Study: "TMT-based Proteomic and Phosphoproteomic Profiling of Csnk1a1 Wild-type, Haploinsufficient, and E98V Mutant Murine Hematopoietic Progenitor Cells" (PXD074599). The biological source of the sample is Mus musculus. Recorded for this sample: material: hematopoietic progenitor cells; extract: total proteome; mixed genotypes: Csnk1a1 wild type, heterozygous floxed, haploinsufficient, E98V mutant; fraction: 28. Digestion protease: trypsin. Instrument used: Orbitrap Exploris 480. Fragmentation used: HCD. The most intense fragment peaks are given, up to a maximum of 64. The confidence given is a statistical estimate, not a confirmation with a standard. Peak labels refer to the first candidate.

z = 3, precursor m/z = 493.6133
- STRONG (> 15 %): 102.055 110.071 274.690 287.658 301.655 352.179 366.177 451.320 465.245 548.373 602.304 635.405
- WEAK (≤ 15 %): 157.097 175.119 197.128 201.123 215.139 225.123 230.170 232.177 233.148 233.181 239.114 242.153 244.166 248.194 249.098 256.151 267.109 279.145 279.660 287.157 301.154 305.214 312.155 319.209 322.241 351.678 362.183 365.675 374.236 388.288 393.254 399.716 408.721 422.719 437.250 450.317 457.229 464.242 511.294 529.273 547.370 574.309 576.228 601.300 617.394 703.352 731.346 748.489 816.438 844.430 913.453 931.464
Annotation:
451.320,y1
548.373,y2
274.690,y2++
635.405,y3
748.489,y4
465.245,b1
602.304,b2
301.655,b2++
731.346,b3
366.177,b3++
844.430,b4
422.719,b4++
931.464,b5
617.394,y3-H2O
913.453,b5-H2O
457.229,b5-H2O++
437.250,a1
574.309,a2
703.352,a3
816.438,a4
201.123,int(LS)
239.114,int(HE-CO)
249.098,int(HE-H2O)
267.109,int(HE)
102.055,imm. E
110.071,imm. H
305.214,tag ion
Peptide matches:
1. [+304.2071]-C[+57.0215]HELSPK[+304.2071], probability 0.99
Monoisotopic mass: 1477.8208 Da
Intensity explained: 70%
Bond coverage: 6 of 6
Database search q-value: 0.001
Organism: Mus musculus
Neutral mass: 1477.818 Da